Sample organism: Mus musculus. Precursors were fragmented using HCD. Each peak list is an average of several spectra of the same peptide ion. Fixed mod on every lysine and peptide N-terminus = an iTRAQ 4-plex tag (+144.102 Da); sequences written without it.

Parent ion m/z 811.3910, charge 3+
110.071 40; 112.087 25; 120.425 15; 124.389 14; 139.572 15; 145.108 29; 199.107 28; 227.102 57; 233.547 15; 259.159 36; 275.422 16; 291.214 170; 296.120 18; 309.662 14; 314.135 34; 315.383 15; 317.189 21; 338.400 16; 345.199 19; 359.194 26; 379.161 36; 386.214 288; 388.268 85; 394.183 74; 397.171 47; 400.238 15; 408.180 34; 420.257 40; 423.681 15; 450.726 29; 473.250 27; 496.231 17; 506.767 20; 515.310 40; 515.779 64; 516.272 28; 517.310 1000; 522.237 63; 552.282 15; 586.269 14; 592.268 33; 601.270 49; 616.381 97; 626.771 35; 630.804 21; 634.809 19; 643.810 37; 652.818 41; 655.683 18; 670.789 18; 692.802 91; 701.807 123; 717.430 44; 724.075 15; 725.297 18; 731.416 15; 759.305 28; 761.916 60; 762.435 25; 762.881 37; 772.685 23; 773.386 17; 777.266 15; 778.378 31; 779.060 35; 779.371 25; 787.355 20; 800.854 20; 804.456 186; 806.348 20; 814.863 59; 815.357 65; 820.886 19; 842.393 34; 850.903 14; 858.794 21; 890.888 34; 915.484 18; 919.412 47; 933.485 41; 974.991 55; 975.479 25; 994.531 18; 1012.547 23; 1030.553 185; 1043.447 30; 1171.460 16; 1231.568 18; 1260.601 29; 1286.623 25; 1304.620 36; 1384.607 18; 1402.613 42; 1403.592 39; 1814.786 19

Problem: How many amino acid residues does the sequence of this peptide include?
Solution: A total of 20 residues.

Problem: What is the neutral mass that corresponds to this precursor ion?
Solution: 2431.151 Da, where the mass equals 3 times (m/z − 1.00728).

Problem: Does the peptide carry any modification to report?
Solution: Yes, this peptide has phosphorylation on S3.

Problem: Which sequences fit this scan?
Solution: ATS(ph)PPHLDGTSNPESTVPEK (98%)

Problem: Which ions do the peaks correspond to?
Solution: imm. H at 110.071; whole tag at 145.108; internal PE-28 at 199.107; internal PE at 227.102; y3(2+) at 259.159; y1 at 291.214; internal PES-18 at 296.120; internal PES at 314.135; b2 at 317.189; b6-98(2+) at 359.194; b3-98 at 386.214; b6(2+) at 408.180; y2 at 420.257; b8-98(2+) at 473.250; y8-18(2+) at 506.767; y8(2+) at 515.779; y8(2+) 13C at 516.272; y3 at 517.310; b8(2+) at 522.237; b10-98(2+) at 552.282; b10-18(2+) at 592.268; b10(2+) at 601.270; y4 at 616.381; b12-98(2+) at 652.818; b12-18(2+) at 692.802; b12(2+) at 701.807; y5 at 717.430; a6 at 787.355; y6 at 804.456; b14-17(2+) at 806.348; b14(2+) at 814.863; b6 at 815.357; y7-18 at 915.484; y17(2+) at 974.991; y17(2+) 13C at 975.479; y8-18 at 1012.547; y8 at 1030.553; b12-98 at 1304.620; b12-18 at 1384.607; b12 at 1402.613

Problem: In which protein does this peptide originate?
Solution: Protein PML (Pml, Q60953), residues 526 to 545.

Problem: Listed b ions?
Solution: b2, b6, b8, b10, b12 and b14.